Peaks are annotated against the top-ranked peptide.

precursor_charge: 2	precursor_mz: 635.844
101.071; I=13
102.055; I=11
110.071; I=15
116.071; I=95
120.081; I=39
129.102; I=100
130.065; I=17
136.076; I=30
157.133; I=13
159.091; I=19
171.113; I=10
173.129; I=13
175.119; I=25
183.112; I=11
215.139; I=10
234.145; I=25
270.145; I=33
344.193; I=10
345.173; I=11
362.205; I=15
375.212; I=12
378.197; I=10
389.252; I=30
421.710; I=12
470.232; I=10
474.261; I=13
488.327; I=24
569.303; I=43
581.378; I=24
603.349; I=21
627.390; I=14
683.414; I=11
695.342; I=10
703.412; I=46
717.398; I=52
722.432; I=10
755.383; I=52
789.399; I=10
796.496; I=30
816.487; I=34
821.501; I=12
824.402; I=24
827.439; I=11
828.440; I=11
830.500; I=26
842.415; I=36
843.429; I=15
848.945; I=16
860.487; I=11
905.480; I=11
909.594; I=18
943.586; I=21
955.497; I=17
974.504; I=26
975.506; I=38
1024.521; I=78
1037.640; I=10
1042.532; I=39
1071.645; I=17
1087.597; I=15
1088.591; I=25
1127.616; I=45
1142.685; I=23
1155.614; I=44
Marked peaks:
y1 +P	116.071
b4	470.232
b5 +V	569.303
b6 +W	755.383
b6++	378.197
b7 +S	842.415
b7++	421.710
b8 +I	955.497
b9 +S	1042.532
b10 +L	1155.614
b7-H2O	824.402
b9-H2O	1024.521
a10	1127.616
E immonium	102.055
W immonium	159.091
Candidate: RSPEVWSISLP
Estimated confidence: firm
Formula: C58H91N15O17 | Monoisotopic mass: 1269.6717 Da | Share of listed intensity explained: 34% | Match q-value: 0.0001 | Taxon: Akkermansia muciniphila | Residues the ladder does not order: R1-E4

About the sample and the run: Sample source (organism): Akkermansia muciniphila ATCC BAA-835. Conditions of this sample: strain: MucT (ATCC BAA-835); material: cells; medium: basal medium; treatment: vehicle control; time: 21 h. The peptides come from proteins digested with trypsin. Tandem mass spectra were obtained on Orbitrap Exploris 480 by means of HCD fragmentation.